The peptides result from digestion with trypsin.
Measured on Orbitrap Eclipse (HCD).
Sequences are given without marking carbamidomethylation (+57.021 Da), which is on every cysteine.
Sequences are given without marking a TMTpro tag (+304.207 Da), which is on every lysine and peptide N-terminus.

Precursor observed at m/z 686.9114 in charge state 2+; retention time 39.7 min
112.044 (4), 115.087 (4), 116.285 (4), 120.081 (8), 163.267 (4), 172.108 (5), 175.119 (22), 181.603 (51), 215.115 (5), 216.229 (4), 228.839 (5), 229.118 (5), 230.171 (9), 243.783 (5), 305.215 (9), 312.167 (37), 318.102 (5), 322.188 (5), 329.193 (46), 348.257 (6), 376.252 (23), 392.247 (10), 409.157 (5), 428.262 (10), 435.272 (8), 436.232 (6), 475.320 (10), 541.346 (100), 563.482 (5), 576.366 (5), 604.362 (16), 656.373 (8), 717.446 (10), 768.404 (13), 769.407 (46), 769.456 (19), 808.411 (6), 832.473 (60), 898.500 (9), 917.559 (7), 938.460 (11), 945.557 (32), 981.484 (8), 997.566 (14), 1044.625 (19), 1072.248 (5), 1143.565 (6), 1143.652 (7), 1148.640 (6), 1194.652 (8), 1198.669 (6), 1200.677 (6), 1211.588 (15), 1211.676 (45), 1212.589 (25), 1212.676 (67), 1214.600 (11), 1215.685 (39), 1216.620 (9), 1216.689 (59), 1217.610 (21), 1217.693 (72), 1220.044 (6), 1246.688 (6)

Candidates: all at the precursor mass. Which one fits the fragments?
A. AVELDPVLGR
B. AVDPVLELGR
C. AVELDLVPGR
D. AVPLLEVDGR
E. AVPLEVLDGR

C
b and y ions with a match: 11 for A, 6 for B, 15 for C, 5 for D and 5 for E.

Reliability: very high
Marked peaks:
y5 541.346
b5 832.473
y3 329.193
y3-NH3 312.167
b6 945.557
b1 376.252
y1 175.119
y7 769.456
b7 1044.625
b3 604.362
y9 997.566
y4 428.262
b4 717.446
b2 475.320
y8 898.500
intact tag 305.215
y6 656.373
a6 917.559
a1 348.257
y2-NH3 215.115
a3 576.366
int. VE 229.118